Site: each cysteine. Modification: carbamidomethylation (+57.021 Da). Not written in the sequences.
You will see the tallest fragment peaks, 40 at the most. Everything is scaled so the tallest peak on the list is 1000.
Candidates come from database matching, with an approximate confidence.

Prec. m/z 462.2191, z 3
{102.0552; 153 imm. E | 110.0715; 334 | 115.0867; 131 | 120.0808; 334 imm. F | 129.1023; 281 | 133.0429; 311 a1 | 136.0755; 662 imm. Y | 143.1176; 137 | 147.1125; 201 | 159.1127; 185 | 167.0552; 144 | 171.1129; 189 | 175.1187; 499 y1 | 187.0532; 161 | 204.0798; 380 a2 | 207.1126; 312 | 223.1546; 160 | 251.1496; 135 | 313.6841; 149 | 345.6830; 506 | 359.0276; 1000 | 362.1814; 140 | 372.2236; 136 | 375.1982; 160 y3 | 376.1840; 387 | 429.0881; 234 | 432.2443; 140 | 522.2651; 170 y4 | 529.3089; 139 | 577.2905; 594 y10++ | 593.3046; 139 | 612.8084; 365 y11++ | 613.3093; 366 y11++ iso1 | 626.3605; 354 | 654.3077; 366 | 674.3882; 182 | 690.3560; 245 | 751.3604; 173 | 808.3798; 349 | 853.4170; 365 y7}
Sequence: CAGSRPAYFAER [high]
Modifications: only the fixed ones
Calculated monoisotopic mass: 1383.6354 Da
Cleavages seen: 6 of 11
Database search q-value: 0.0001
Precursor neutral mass: 1383.635 Da
Stretches of unproven order: G3-R5, P6-Y8, A10-E11

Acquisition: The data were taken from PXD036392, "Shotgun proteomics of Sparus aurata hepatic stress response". Organism: Sparus aurata. Conditions of this sample: material: liver; trial: net handling; time: 45 days. The digest was prepared with trypsin. The instrument was Q Exactive.